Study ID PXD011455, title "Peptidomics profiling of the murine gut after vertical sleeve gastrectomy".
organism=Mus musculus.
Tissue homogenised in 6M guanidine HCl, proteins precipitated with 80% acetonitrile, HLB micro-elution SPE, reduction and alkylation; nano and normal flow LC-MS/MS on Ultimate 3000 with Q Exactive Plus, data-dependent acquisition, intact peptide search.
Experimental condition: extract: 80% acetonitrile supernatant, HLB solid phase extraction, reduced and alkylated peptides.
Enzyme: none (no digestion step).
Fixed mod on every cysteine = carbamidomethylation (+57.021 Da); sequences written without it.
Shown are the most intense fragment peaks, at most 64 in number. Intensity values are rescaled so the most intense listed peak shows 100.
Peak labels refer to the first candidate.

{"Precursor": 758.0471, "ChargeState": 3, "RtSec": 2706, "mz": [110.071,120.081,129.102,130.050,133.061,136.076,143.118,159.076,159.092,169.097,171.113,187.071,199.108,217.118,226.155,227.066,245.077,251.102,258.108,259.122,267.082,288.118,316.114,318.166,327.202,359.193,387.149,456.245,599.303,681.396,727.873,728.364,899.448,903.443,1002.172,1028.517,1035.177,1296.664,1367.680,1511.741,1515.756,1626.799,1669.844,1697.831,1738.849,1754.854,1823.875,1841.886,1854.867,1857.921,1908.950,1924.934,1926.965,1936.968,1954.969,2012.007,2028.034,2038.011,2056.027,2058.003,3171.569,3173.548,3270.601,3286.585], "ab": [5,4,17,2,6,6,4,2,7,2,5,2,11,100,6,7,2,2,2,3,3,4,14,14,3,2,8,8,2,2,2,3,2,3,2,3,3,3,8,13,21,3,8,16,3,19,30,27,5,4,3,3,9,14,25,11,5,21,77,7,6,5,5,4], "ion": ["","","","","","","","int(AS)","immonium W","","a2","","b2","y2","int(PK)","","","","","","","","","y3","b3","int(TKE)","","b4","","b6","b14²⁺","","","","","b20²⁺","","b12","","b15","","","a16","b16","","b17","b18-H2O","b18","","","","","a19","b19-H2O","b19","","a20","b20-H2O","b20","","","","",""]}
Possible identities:
- PTKEPKPGSTCLASGWGSITPT (confidence 98%)
PTMs: only the fixed ones
Molecular formula: C99H158N26O33S
From protein: Kallikrein 1-related peptidase b26 (Klk1b26, P36369)
Order taken from the database: P1-T2, P5-K6, P7-L12, A13-S14, P21-T22